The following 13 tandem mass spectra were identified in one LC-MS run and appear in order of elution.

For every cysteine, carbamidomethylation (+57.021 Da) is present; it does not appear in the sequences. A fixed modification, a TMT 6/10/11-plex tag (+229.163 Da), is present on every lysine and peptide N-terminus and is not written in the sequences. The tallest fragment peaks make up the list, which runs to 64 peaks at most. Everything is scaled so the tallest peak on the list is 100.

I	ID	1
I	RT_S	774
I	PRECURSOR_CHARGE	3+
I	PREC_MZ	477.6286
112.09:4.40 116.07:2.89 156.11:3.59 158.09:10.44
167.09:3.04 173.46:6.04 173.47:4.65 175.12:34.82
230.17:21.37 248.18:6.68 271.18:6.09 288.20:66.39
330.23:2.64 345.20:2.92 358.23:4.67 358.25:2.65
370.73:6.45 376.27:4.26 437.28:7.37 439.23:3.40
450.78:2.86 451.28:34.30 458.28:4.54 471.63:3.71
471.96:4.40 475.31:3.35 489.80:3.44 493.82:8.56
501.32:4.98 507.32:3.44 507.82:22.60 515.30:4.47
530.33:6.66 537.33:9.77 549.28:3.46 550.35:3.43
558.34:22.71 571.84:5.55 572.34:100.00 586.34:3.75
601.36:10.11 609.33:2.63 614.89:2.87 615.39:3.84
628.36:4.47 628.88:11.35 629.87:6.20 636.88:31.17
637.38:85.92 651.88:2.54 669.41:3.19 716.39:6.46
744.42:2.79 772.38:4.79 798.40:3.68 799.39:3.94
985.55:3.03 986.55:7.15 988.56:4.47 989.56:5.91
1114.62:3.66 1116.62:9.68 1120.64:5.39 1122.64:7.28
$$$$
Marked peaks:
- 572.34: b6(2+)
- 288.20: y2
- 175.12: y1
- 451.28: b4(2+)
- 507.82: b5(2+)
- 230.17: whole tag
- 628.88: b7(2+)
- 158.09: y1-NH3
- 537.33: y7(2+)
- 530.33: y4
- 716.39: y6
- 271.18: y2-NH3
- 358.23: b1
- 112.09: immonium R-NH3
- 471.96: precursor-NH3(3+)
- 471.63: precursor-H2O(3+)
- 330.23: a1
Sequence: QKGEIELR
Chance of being right: 99%
Mods: only the fixed ones; Formula: C57[13C]8H113N15[15N]2O18; Bonds covered: 6 of 7; Stretches of unproven order: G3-E4

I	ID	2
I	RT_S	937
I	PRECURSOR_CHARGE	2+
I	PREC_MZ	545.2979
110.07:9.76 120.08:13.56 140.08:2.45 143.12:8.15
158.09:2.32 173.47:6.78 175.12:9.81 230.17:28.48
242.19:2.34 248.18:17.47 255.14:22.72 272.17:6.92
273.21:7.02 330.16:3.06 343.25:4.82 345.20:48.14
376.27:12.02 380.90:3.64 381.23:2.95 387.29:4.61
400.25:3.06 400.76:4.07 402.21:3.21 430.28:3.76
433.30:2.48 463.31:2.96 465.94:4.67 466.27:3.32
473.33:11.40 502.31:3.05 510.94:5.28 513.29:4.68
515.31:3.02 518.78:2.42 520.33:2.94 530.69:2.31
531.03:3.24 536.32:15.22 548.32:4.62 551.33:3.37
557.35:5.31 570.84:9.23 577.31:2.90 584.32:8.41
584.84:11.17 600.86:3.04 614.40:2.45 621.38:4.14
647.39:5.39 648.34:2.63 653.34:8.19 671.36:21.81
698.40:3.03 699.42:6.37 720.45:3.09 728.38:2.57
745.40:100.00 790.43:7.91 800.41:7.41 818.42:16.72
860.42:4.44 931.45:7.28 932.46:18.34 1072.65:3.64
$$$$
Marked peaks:
- 745.40: y7
- 345.20: b1
- 230.17: whole tag
- 255.14: y2-NH3
- 671.36: b5
- 818.42: b6
- 120.08: immonium F
- 175.12: y1
- 584.32: b4
- 653.34: b5-H2O
- 790.43: a6
- 800.41: b6-H2O
- 272.17: y2
- 513.29: b3
- 402.21: y3-NH3
- 577.31: y5
- 648.34: y6
- 728.38: y7-NH3
- 158.09: y1-NH3
Sequence: DPAASFPR
Chance of being right: 99%
Mods: only the fixed ones; Formula: C46[13C]4H77N12[15N]O14; Bonds covered: 7 of 7; Stretches of unproven order: none

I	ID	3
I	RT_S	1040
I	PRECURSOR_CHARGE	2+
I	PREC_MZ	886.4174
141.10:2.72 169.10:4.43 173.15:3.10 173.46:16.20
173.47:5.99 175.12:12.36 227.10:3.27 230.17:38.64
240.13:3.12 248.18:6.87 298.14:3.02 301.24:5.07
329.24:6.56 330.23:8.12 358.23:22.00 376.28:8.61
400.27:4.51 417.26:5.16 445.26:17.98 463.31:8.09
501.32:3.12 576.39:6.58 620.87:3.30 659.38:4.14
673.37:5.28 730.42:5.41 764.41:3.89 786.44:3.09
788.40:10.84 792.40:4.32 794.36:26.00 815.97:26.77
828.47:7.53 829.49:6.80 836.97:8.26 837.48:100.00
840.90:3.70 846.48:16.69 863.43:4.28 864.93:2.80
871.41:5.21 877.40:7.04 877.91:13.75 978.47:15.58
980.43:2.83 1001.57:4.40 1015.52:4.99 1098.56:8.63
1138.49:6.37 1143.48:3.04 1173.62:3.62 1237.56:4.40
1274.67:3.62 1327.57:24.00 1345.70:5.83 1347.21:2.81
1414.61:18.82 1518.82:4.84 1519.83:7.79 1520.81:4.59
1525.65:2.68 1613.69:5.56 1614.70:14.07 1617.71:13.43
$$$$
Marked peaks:
- 230.17: whole tag
- 794.36: y6
- 1327.57: y11
- 358.23: b1
- 1414.61: y12
- 445.26: b2
- 978.47: b7
- 877.91: precursor-NH3(2+)
- 175.12: y1
- 330.23: a1
- 877.40: precursor-H2O(2+)
- 1138.49: b8
- 417.26: a2
- 1237.56: b9
- 792.40: b5
- 863.43: b6
- 764.41: a5
- 1143.48: y9
- 980.43: y8
Sequence: QSPSYADCVCSLR
Chance of being right: 99%
Mods: only the fixed ones; Formula: C70[13C]4H119N20[15N]O25S2; Bonds covered: 9 of 12; Stretches of unproven order: P3-S4, C10-L12

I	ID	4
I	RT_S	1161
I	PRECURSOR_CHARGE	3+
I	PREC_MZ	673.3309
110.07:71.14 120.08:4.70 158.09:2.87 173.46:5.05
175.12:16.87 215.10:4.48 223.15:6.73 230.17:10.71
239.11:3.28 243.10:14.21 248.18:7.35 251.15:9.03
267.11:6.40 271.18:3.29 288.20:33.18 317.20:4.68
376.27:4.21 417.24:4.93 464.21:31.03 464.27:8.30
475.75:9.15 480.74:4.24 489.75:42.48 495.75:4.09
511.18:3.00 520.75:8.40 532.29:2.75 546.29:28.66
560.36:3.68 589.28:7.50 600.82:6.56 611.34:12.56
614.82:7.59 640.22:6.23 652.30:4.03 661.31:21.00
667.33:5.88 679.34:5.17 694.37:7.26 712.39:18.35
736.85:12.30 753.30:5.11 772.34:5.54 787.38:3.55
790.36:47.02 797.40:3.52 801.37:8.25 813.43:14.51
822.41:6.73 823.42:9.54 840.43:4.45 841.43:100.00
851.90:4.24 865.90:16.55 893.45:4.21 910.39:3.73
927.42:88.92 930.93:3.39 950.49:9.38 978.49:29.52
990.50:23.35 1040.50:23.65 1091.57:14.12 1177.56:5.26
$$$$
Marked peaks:
- 841.43: b5
- 927.42: y7
- 110.07: immonium H
- 790.36: y6
- 489.75: b6(2+)
- 288.20: y2
- 464.21: y7(2+)
- 978.49: b6
- 546.29: y4
- 1040.50: y8
- 661.31: y5
- 712.39: b4
- 175.12: y1
- 865.90: b12(2+)
- 813.43: a5
- 1091.57: b7
- 611.34: b3
- 736.85: b10(2+)
- 230.17: whole tag
- 823.42: b5-H2O
- 950.49: a6
- 251.15: HL internal
- 520.75: y8(2+)
- 464.27: b2
- 801.37: b11(2+)
- 614.82: b8(2+)
- 589.28: y9(2+)
- 694.37: b4-H2O
- 223.15: HL-CO internal
- 267.11: EH internal
- 667.33: precursor-H2O(3+)
- 772.34: y6-H2O
- 1177.56: y9
- 679.34: b9(2+)
- 417.24: y3
- 120.08: immonium F
- 317.20: b1
- 480.74: b6-H2O(2+)
- 910.39: y7-NH3
- 271.18: y2-NH3
- 239.11: EH-CO internal
- 511.18: HEDE internal
- 158.09: y1-NH3
Sequence: SFFTEHLHEDEEIR
Chance of being right: 99%
Mods: only the fixed ones; Formula: C87[13C]4H133N22[15N]O29; Bonds covered: 13 of 13; Stretches of unproven order: none

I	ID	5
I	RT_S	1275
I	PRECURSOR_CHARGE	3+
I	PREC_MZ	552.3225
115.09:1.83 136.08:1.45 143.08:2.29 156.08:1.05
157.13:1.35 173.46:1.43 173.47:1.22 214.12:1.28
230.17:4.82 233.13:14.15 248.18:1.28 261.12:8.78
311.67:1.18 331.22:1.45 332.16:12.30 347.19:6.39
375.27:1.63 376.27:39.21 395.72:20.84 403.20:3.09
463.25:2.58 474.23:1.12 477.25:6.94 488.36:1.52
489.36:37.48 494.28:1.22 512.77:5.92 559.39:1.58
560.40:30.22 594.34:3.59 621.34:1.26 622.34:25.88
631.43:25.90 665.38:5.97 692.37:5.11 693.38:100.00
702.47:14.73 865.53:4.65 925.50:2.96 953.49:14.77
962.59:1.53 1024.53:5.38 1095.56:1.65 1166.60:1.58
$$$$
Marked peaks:
- 693.38: b5
- 376.27: y1
- 489.36: y2
- 560.40: y3
- 631.43: y4
- 622.34: b4
- 953.49: b7
- 702.47: y5
- 233.13: PY-CO internal
- 332.16: APY internal
- 261.12: PY internal
- 665.38: a5
- 1024.53: b8
- 230.17: whole tag
- 865.53: y6
- 594.34: a4
- 403.20: AAPY internal
- 925.50: a7
- 143.08: AA internal
- 115.09: AA-CO internal
- 1095.56: b9
- 1166.60: b10
- 962.59: y7
- 331.22: b1
- 136.08: immonium Y
- 214.12: AAA internal
- 494.28: b2
- 474.23: PYAAA internal
Sequence: TYGAAPYAAAIK
Chance of being right: 99%
Mods: only the fixed ones; Formula: C72[13C]8H125N15[15N]2O20; Bonds covered: 10 of 11; Stretches of unproven order: G3-A4

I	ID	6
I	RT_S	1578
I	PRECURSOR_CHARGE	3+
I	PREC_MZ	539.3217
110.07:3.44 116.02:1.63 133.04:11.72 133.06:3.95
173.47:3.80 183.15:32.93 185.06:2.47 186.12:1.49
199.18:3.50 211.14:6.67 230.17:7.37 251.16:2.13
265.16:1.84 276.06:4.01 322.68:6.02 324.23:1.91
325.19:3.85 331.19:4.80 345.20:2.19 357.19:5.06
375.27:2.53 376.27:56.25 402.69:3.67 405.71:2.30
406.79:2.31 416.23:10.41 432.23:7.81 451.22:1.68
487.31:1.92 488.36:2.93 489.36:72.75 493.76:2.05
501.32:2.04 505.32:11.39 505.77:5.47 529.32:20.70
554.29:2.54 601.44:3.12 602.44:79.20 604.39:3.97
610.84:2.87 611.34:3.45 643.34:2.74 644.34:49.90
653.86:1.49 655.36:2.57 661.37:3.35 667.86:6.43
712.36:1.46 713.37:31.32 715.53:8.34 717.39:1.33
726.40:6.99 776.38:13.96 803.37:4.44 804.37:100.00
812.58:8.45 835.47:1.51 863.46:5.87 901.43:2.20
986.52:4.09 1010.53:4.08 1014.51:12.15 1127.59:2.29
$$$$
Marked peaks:
- 804.37: b5
- 602.44: y3
- 489.36: y2
- 376.27: y1
- 644.34: b4
- 183.15: PI-CO internal
- 529.32: b3
- 776.38: a5
- 1014.51: b7
- 133.04: immonium C(cam)
- 416.23: b2
- 812.58: y5
- 715.53: y4
- 230.17: whole tag
- 211.14: PI internal
- 986.52: a7
- 276.06: DC internal
- 406.79: y5(2+)
- 1127.59: b8
- 901.43: b6
- 345.20: b1
- 501.32: a3
- 324.23: PIL internal
Sequence: DAIDCPILIK
Chance of being right: 99%
Mods: only the fixed ones; Formula: C67[13C]8H128N14[15N]2O20S; Bonds covered: 9 of 9; Stretches of unproven order: none
Looks chimeric with: YVYAHFPINVNVEK, 4+, precursor 538.55. Ions: y2 505.32, y3 604.39, b3 655.36, b4 726.40, b5 863.46, b6 1010.53

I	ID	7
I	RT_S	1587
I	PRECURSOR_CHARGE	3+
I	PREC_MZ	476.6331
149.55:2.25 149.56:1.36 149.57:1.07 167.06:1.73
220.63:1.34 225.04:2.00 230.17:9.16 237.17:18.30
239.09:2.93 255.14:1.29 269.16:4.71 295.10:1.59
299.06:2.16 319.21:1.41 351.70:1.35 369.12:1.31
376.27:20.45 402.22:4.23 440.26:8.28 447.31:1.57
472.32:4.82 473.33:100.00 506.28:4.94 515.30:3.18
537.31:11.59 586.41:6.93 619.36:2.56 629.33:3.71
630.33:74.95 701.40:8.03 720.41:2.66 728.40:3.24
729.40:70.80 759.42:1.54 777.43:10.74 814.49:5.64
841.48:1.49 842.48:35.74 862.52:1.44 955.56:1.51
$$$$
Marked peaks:
- 473.33: y2
- 630.33: b4
- 729.40: b5
- 842.48: b6
- 376.27: y1
- 237.17: y2(2+)
- 230.17: whole tag
- 701.40: a5
- 586.41: y3
- 814.49: a6
- 402.22: b2
- 515.30: b3
- 955.56: b7
Sequence: GDLDVIIPK
Chance of being right: 99%
Mods: only the fixed ones; Formula: C60[13C]8H116N12[15N]2O18; Bonds covered: 7 of 8; Stretches of unproven order: G1-D2

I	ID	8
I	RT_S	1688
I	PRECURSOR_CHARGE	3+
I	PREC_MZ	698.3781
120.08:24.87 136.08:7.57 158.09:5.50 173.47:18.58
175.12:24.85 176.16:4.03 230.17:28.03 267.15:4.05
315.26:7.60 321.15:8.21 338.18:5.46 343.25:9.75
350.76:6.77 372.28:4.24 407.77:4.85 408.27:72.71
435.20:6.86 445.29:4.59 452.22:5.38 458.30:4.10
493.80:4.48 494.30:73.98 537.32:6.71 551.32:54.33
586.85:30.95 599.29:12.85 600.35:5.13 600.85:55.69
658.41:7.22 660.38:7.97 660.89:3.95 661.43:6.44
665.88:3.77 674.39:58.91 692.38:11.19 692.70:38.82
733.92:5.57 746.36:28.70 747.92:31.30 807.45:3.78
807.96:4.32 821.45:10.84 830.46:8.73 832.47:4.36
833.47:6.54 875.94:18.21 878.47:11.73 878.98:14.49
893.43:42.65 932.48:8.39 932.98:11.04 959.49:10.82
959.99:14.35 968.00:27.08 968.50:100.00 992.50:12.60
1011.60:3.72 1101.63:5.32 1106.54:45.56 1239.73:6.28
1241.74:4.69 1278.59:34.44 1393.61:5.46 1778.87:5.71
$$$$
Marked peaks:
- 494.30: b5(2+)
- 408.27: b3(2+)
- 674.39: b8(2+)
- 600.85: b7(2+)
- 551.32: b6(2+)
- 1106.54: y8
- 893.43: y6
- 692.70: precursor-NH3(3+)
- 1278.59: y10
- 747.92: b9(2+)
- 746.36: y5
- 230.17: whole tag
- 120.08: immonium F
- 175.12: y1
- 875.94: y12(2+)
- 878.98: b11(2+) isotope
- 599.29: y4
- 992.50: y7
- 878.47: b11(2+)
- 692.38: precursor-H2O(3+)
- 821.45: b10(2+)
- 343.25: b1
- 321.15: y2-NH3
- 315.26: a1
- 136.08: immonium Y
- 435.20: y3-NH3
- 350.76: b2(2+)
- 158.09: y1-NH3
- 338.18: y2
- 1393.61: y11
- 452.22: y3
- 1101.63: b6
- 665.88: b8-NH3(2+)
Sequence: IKDGDNVFFFNYR
Chance of being right: 99%
Mods: only the fixed ones; Formula: C93[13C]8H147N21[15N]2O25; Bonds covered: 11 of 12; Stretches of unproven order: G4-D5

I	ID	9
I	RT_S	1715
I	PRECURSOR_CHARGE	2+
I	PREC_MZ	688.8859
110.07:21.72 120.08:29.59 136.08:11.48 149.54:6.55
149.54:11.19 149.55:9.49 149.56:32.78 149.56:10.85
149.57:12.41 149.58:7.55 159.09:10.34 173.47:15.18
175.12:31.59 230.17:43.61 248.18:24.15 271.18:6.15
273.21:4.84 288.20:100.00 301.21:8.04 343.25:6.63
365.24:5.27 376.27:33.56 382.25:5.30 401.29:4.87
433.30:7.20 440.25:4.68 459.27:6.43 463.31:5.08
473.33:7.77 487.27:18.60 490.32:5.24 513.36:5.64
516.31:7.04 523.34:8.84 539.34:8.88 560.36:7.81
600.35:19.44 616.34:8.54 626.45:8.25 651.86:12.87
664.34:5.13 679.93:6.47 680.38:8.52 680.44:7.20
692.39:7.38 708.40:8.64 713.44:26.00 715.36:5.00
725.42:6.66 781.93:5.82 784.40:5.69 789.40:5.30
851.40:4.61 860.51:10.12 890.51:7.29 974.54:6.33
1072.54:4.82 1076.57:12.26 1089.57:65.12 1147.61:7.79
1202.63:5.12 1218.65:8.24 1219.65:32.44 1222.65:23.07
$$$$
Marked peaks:
- 288.20: y2
- 1089.57: b8
- 230.17: whole tag
- 175.12: y1
- 120.08: immonium F
- 713.44: b5
- 600.35: b4
- 487.27: b3
- 1076.57: y9
- 860.51: b6
- 680.38: precursor-NH3(2+)
- 301.21: b1
- 890.51: y7
- 459.27: a3
- 974.54: b7
- 271.18: y2-NH3
- 664.34: y5
- 273.21: a1
- 1072.54: b8-NH3
Sequence: AGEILFNDLR
Chance of being right: 99%
Mods: only the fixed ones; Formula: C59[13C]4H102N15[15N]O18; Bonds covered: 8 of 9; Stretches of unproven order: G2-E3

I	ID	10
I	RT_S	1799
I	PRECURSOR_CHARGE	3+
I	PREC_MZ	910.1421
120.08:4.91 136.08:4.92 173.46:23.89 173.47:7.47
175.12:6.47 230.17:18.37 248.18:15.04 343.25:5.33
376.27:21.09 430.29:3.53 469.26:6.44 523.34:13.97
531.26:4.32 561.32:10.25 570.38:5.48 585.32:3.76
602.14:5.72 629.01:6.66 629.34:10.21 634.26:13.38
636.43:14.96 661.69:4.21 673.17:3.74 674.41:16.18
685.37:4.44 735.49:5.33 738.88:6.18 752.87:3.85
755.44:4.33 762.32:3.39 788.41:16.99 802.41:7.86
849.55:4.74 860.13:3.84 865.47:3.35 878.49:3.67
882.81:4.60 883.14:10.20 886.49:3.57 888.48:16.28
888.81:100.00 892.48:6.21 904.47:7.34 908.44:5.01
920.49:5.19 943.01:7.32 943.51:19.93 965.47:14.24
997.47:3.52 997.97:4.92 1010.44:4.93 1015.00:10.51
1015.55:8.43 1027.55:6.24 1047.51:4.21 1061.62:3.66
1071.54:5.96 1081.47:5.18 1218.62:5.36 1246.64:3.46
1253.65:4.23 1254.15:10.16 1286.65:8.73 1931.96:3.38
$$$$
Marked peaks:
- 888.81: precursor-CH4SO(3+)
- 376.27: y1
- 230.17: whole tag
- 636.43: y3
- 523.34: y2
- 802.41: b11(2+)
- 904.47: precursor-NH3(3+)
- 469.26: b5(2+)
- 735.49: y4
- 997.97: b14(2+) isotope
- 136.08: immonium Y
- 120.08: immonium F
- 685.37: y9-H2O(2+)
- 752.87: b10(2+)
- 1061.62: y7-CH4SO
- 997.47: b14(2+)
Sequence: FEFQRPYGSYVM[Oxidation]ENVLFK
Chance of being right: 90%
Mods: oxidation on M12; Formula: C123[13C]8H192N26[15N]2O33S; Bonds covered: 7 of 17; Stretches of unproven order: F1-R5, P6-Y10, M12-N14

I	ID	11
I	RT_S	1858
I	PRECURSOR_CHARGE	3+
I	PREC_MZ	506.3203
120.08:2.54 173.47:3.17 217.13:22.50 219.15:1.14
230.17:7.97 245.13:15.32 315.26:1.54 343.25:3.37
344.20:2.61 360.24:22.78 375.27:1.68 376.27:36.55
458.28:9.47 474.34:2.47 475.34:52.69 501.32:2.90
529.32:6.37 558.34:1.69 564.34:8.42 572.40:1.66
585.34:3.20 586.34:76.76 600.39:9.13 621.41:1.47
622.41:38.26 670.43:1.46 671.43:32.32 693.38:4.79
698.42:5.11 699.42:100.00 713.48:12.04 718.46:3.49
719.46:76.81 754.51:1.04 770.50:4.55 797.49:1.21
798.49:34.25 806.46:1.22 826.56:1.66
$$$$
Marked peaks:
- 699.42: b5
- 719.46: y4
- 586.34: b4
- 475.34: y2
- 622.41: y3
- 376.27: y1
- 798.49: b6
- 671.43: a5
- 360.24: y4(2+)
- 217.13: PF-CO internal
- 245.13: PF internal
- 458.28: b2
- 230.17: whole tag
- 529.32: b3
- 770.50: a6
- 343.25: b1
- 501.32: a3
- 344.20: VPF internal
- 120.08: immonium F
- 558.34: a4
- 315.26: a1
Sequence: LDAGIVPFVK
Chance of being right: 99%
Mods: only the fixed ones; Formula: C67[13C]8H123N13[15N]2O17; Bonds covered: 9 of 9; Stretches of unproven order: none

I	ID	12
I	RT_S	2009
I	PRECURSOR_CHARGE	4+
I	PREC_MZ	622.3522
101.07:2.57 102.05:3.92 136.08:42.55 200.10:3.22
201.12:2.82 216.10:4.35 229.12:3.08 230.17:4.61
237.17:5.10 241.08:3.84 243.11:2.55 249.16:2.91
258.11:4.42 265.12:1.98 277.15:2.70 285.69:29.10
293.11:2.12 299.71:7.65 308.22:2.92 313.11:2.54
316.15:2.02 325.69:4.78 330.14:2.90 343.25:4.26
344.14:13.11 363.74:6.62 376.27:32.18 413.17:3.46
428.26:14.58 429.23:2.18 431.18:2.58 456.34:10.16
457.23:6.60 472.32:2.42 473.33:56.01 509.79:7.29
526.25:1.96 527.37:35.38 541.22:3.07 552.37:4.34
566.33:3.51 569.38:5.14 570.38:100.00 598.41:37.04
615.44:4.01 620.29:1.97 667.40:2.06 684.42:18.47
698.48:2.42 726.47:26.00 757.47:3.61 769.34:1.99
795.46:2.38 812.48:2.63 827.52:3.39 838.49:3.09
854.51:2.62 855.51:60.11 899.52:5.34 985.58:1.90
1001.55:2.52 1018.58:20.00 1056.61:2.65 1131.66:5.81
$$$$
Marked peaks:
- 570.38: y3
- 855.51: b6
- 473.33: y2
- 136.08: immonium Y
- 598.41: b4
- 527.37: b3
- 376.27: y1
- 285.69: y3(2+)
- 726.47: b5
- 1018.58: b7
- 684.42: y4
- 344.14: LDD internal
- 456.34: b2
- 457.23: LLDD internal
- 1131.66: b8
- 899.52: y6
- 237.17: y2(2+)
- 230.17: whole tag
- 258.11: QE internal
- 216.10: SQ internal
- 552.37: y3-H2O
- 343.25: b1
- 102.05: immonium E
- 827.52: a6
- 200.10: AQ internal
- 838.49: b6-NH3
- 229.12: LD internal
- 249.16: YL-CO internal
- 330.14: SQN internal
- 201.12: LS internal
- 277.15: YL internal
- 812.48: y5
- 431.18: DDLS internal
- 101.07: immonium Q
- 243.11: QN internal
- 1001.55: b7-NH3
- 698.48: a5
- 795.46: y5-NH3
- 293.11: EY internal
- 667.40: y4-NH3
- 316.15: DLS internal
- 265.12: EY-CO internal
Sequence: IIAAQEYLLDDLSQNPPK
Chance of being right: 99%
Mods: only the fixed ones; Formula: C107[13C]8H186N24[15N]2O34; Bonds covered: 14 of 17; Stretches of unproven order: L9-L12

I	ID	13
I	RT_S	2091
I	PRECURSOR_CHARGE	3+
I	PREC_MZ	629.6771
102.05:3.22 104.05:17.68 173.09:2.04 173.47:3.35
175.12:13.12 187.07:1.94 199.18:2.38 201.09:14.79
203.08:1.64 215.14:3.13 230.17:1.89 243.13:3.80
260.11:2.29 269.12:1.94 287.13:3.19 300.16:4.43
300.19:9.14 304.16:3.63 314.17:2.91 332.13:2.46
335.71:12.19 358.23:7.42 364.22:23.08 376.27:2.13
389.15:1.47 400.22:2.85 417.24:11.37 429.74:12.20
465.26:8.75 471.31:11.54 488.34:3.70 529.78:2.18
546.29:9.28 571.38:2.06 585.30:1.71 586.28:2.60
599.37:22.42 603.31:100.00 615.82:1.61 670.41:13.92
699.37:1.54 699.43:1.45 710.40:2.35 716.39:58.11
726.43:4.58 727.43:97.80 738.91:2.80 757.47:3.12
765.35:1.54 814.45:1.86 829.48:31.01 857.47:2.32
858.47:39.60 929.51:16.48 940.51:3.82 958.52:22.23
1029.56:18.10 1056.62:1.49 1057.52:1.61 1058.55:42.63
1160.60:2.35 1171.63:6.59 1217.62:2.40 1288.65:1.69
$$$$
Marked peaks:
- 603.31: y5
- 727.43: b5
- 716.39: y6
- 1058.55: b8
- 858.47: b6
- 829.48: y7
- 599.37: b3
- 958.52: y8
- 1029.56: y9
- 104.05: immonium M
- 929.51: b7
- 201.09: AE internal
- 670.41: b4
- 175.12: y1
- 471.31: b2
- 417.24: y3
- 546.29: y4
- 358.23: b1
- 1171.63: b9
- 300.16: LGE internal
- 940.51: y8-H2O
- 243.13: EL internal
- 304.16: y2
- 102.05: immonium E
- 287.13: y2-NH3
- 215.14: EL-CO internal
- 314.17: AEL internal
- 400.22: y3-NH3
- 586.28: y5-NH3
- 332.13: MAE internal
- 1217.62: y11
- 710.40: b5-NH3
- 1160.60: y10
- 260.11: AGM internal
- 571.38: a3
- 173.09: AE-CO internal
- 187.07: GE internal
- 230.17: whole tag
- 585.30: y5-H2O
- 1288.65: y12
- 203.08: MA internal
- 699.37: y6-NH3
- 389.15: GMAE internal
Sequence: QLQAGMAELLGELER
Chance of being right: 99%
Mods: only the fixed ones; Formula: C78[13C]4H140N21[15N]O26S; Bonds covered: 14 of 14; Stretches of unproven order: none

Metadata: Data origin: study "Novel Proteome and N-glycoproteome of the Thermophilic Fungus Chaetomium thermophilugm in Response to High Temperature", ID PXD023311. Sample origin: Thermochaetoides thermophila. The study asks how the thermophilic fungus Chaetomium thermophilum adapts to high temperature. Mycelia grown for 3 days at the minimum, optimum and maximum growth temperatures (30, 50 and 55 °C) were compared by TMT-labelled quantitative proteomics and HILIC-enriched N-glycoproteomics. The sample: strain: CGMCC 3.17990; material: mycelium; medium: CCM medium; time: 3 days growth; temperature: 30, 50 and 55 °C mixed in one TMT set; fraction: 1. Proteins were digested with trypsin. Peptides were fragmented with HCD and the spectra were recorded on Q Exactive Plus.